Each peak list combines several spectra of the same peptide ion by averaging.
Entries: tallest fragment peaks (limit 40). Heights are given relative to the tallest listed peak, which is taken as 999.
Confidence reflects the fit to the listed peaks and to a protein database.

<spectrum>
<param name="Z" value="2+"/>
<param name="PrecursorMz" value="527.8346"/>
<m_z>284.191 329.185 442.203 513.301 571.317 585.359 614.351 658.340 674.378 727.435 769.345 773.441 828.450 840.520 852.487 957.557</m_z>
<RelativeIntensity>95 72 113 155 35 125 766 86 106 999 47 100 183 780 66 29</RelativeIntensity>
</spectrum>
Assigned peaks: 329.185 = y3; 513.301 = y5; 614.351 = y6; 727.435 = y7; 840.520 = y8
Top hit: TLIITAIGPR (confidence 99%)
PTMs: none
Formula: C48H87N13O13
Theoretical neutral mass: 1053.6546 Da

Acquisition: Sample from Zea mays. Peptides were fragmented with CID.